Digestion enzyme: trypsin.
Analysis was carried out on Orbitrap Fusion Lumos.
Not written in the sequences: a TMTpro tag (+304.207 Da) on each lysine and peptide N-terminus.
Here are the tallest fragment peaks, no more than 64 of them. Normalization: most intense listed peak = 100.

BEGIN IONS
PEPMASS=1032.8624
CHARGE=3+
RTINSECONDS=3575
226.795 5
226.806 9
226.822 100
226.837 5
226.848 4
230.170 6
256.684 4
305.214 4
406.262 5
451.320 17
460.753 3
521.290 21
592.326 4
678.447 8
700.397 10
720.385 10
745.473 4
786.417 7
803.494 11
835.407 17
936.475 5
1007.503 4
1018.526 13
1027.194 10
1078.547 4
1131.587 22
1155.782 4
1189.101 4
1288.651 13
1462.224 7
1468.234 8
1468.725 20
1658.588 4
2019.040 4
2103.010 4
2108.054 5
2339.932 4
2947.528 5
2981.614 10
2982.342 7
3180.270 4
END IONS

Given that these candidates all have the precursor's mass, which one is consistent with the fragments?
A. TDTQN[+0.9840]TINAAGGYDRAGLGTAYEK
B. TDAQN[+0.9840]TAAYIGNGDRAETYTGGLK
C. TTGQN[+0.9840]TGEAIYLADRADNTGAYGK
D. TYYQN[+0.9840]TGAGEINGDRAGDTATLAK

B fits best.

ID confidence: near certain
Explained peaks: 305.214 is whole tag, 406.262 is b1+, 451.320 is y1+, 521.290 is b2+, 592.326 is b3+, 678.447 is y4+, 700.397 is y10++, 720.385 is b4+, 786.417 is y12++, 835.407 is b5+, 1007.503 is b7+, 1027.194 is prec-NH3+++, 1131.587 is y19++, 1189.101 is y20++, 1288.651 is y22++, 2019.040 is y16+